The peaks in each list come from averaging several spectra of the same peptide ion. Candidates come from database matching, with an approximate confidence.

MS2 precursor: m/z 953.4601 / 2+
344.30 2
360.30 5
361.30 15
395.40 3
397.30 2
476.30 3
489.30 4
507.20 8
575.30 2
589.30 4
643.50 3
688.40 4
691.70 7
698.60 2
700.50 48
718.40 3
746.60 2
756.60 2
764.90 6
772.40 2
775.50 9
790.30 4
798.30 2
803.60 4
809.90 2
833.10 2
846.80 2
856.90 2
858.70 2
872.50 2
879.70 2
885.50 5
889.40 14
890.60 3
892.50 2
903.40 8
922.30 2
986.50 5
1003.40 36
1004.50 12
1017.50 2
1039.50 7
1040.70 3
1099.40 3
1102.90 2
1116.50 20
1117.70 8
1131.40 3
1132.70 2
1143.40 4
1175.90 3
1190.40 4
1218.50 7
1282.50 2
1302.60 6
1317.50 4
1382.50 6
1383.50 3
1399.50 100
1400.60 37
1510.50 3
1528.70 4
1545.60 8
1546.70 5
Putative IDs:
- YTLEPWLNNGELDWR, probability 0.99
Modified residues: none | Chemical formula: C88H124N22O26 | Intensity explained: 78% | Bond coverage: 11 of 14 | Residues the ladder does not order: Y1-L3, W14-R15
Peaks accounted for: b3-H2O 360.30; y2 361.30; y3 476.30; b4-H2O 489.30; b4 507.20; y4 589.30; y11 2+ 700.50; y5 718.40; y12 2+ 764.90; b6-H2O 772.40; y6 775.50; b6 790.30; b7-H2O 885.50; y7 889.40; y7 iso1 890.60; b7 903.40; y8 1003.40; y8 iso1 1004.50; b8 1017.50; y9-NH3 1099.40; y9 1116.50; y9 iso1 1117.70; b9 1131.40; y10 1302.60; b11 1317.50; y11 1399.50; y11 iso1 1400.60; b13 1545.60; b13 iso1 1546.70

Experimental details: Origin (species): Escherichia coli. Precursors were fragmented using CID. Fragment m/z values are accurate only to about 0.5.